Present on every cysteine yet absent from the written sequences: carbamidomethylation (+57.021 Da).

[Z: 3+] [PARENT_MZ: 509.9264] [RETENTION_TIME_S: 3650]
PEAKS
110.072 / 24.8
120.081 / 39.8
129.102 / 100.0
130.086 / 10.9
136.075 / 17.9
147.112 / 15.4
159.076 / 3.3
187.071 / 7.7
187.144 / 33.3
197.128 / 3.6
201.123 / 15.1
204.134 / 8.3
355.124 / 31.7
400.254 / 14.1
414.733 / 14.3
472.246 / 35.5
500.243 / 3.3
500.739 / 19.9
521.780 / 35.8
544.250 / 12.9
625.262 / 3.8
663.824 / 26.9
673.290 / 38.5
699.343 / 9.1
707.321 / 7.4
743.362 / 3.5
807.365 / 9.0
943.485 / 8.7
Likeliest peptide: EGADIVDANDKPVGK (very high)
Modifications: none
Calculated mass: 1526.7577 Da
Precursor error: -0.2 ppm
Backbone bonds with an ion: 7 of 14
Protein's organism: Pseudomonas putida
Observed mass: 1526.757 Da
Residues the ladder does not order: E1-G2, A3-I5, A8-K11, P12-V13
Peak labels: 129.102 y1-H2O | 130.086 y1-NH3 | 147.112 y1 | 159.076 a2 | 187.071 b2 | 204.134 y2 | 355.124 b4-H2O | 400.254 y4 | 414.733 y8^2 | 472.246 y9^2 | 521.780 y10^2 | 943.485 y9

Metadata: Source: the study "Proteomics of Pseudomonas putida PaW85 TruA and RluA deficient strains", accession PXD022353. The sample was sourced from Pseudomonas putida KT2440. Sample details: strain: PaW85 (KT2440 isogenic); material: whole cells; genotype: wild type; medium: M9 glucose + casamino acids; time: mid-log phase. Proteins were subjected to digestion with trypsin. The measurements were made on LTQ Orbitrap XL.